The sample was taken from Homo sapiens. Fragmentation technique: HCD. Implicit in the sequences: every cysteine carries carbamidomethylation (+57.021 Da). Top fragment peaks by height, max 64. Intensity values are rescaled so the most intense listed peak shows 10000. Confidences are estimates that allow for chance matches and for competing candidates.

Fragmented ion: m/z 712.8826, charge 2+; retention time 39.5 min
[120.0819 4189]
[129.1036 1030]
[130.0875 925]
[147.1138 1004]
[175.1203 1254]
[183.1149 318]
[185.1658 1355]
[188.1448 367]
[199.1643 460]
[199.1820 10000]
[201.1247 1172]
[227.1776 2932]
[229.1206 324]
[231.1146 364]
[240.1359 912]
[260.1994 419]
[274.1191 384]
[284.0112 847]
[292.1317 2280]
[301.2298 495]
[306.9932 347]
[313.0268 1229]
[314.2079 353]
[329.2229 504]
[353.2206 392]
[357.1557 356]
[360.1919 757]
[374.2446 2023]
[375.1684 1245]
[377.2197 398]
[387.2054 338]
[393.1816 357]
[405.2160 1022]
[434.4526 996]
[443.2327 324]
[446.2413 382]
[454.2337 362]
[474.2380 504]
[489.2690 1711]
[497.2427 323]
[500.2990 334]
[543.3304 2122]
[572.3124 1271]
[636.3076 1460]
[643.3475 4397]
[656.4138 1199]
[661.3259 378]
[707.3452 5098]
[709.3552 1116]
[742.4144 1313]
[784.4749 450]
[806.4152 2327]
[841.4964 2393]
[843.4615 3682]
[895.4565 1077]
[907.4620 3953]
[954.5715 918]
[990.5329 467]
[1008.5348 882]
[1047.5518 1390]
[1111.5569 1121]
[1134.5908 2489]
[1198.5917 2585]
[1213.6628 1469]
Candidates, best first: {"LLSGFTVAM(+15.99)DNLK": "99%"}
Precursor mass error: +8.8 ppm
Explained intensity: 70%
Bond coverage: 10 of 12
Protein: tRNA (adenine(58)-N(1))-methyltransferase non-catalytic subunit TRM6 (TRMT6, Q9UJA5)
Taxon: Homo sapiens
Observed mass: 1423.751 Da
Fragment matches: 120.0819 immonium F, 129.1036 y1-H2O+, 130.0875 y1-NH3+, 147.1138 y1+, 183.1149 LS-H2O internal, 199.1820 a2+, 201.1247 LS internal, 227.1776 b2+, 260.1994 y2+, 274.1191 SGF-H2O internal, 292.1317 SGF internal, 314.2079 b3+, 353.2206 b4-H2O+, 374.2446 y3+, 393.1816 SGFT internal, 405.2160 LSGF internal, 454.2337 y8++, 489.2690 y4+, 572.3124 y5-CH4SO+, 636.3076 y5+, 643.3475 y6-CH4SO+, 707.3452 y6+, 742.4144 y7-CH4SO+, 806.4152 y7+, 843.4615 y8-CH4SO+, 907.4620 y8+, 990.5329 y9-CH4SO+, 1047.5518 y10-CH4SO+, 1111.5569 y10+, 1134.5908 y11-CH4SO+, 1198.5917 y11+